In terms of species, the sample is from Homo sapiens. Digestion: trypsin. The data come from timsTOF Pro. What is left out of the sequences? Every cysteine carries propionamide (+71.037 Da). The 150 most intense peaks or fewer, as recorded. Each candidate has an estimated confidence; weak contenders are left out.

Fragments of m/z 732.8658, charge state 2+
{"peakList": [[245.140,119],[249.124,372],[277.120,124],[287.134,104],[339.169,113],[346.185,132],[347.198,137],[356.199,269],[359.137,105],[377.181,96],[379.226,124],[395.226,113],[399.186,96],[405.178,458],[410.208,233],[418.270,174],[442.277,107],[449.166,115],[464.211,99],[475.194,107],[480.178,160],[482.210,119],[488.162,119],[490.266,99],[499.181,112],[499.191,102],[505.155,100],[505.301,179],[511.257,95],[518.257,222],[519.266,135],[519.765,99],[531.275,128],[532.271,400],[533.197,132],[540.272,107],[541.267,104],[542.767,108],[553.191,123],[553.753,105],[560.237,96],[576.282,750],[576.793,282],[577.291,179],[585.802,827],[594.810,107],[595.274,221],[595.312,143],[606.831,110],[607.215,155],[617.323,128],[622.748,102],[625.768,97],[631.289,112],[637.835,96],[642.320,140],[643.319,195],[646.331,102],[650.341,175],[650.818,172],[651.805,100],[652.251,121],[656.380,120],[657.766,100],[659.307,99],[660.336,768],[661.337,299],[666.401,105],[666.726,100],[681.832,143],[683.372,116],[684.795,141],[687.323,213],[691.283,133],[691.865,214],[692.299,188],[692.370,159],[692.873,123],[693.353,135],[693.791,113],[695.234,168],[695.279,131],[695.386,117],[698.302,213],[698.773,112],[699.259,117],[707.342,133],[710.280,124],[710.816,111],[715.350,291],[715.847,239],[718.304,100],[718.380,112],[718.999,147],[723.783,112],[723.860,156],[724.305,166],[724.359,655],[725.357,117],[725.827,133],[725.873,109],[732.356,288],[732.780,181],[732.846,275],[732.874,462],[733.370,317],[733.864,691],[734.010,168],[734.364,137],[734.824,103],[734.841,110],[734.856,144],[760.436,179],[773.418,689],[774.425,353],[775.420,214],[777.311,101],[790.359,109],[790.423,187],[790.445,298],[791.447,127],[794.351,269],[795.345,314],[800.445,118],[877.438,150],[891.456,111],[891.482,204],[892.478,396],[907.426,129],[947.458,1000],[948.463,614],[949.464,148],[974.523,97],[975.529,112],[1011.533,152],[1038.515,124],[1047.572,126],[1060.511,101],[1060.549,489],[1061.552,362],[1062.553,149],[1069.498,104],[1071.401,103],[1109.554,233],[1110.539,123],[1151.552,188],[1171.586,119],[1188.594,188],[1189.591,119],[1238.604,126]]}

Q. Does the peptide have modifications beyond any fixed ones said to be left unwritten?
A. No reportable modification.

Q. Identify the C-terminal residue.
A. K = lysine.

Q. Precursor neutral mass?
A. 1463.717 Da. Working: subtract the proton mass 1.00728 from the m/z, then multiply by 2.

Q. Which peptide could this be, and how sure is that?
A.
1. FEQLCLQQQEK (very strong)

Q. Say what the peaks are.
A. 249.124: a2; 277.120: b2; 377.181: a3; 405.178: b3; 490.266: a4; 518.257: b4; 532.271: y4; 585.802: y9-H2O 2+; 594.810: y9 2+; 595.312: y9 2+ isotope; 642.320: y5-H2O; 643.319: y5-NH3; 650.818: y10-NH3 2+; 660.336: y5; 661.337: y5 isotope; 692.299: b5; 723.860: precursor-H2O 2+; 724.359: precursor-NH3 2+; 773.418: y6; 774.425: y6 isotope; 947.458: y7; 948.463: y7 isotope; 949.464: y7 2nd isotope; 1060.549: y8; 1061.552: y8 isotope; 1062.553: y8 2nd isotope; 1171.586: y9-NH3; 1188.594: y9; 1189.591: y9 isotope

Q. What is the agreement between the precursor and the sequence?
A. The error is +6.3 ppm relative to the theoretical m/z of 732.8612.